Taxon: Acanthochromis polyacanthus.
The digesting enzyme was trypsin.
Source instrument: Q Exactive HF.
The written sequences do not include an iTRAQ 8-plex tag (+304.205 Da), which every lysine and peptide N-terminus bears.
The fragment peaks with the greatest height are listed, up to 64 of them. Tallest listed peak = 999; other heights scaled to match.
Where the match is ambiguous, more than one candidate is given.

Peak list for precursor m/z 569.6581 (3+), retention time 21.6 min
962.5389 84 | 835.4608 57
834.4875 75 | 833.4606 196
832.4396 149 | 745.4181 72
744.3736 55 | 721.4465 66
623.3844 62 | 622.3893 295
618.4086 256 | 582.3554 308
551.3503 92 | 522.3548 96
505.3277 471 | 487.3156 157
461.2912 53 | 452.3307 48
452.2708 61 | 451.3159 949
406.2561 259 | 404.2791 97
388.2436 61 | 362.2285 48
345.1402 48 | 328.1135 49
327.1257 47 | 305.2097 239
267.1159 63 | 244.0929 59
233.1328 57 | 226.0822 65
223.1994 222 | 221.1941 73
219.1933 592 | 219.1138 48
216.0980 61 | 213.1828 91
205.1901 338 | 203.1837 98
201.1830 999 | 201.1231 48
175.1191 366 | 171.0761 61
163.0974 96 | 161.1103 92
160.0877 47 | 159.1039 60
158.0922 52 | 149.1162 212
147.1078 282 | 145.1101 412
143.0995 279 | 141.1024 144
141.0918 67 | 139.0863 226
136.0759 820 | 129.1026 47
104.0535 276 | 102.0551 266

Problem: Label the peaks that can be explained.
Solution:
E immonium: 102.0551
M immonium: 104.0535
Y immonium: 136.0759
intact tag: 305.2097
TNE-H2O internal: 327.1257
TNE internal: 345.1402
b1: 406.2561
y1: 451.3159
b2-H2O: 487.3156
b2: 505.3277
y2: 582.3554
b3: 618.4086
y3: 745.4181
b6: 962.5389

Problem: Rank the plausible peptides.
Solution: {"TVITNEYMK": "99%"}

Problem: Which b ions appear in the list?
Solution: b1, b2, b3 and b6.

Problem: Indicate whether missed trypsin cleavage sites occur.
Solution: No missed cleavages.

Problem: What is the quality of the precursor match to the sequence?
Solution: Error in ppm: -0.6 (calculated m/z 569.6584).

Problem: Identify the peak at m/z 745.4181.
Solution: m/z 745.4181 is identified as y3, representing the last 3 residues (YMK), charge 1+.